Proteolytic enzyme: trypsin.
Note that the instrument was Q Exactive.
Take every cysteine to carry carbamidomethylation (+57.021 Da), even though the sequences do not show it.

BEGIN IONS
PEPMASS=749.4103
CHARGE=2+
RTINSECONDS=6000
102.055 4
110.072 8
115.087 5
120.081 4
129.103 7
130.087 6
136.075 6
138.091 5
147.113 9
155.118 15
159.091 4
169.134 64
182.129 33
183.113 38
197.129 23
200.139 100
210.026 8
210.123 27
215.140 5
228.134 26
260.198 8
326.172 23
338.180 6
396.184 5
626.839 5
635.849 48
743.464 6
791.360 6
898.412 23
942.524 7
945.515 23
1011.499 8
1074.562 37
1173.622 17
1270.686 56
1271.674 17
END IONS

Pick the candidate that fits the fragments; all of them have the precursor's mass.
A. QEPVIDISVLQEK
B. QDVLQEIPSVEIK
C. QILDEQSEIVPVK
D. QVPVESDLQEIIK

Candidate D.

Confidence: 99%
Fragment ions: imm(E) 102.055; y1-H2O 129.103; y1-NH3 130.087; y1 147.113; VP-CO internal 169.134; VP internal 197.129; a2 200.139; b2-H2O 210.123; b2 228.134; y2 260.198; PVE internal 326.172; y11-H2O^2 626.839; y11^2 635.849; y6 743.464; y8 945.515; y9 1074.562; y10 1173.622; y11 1270.686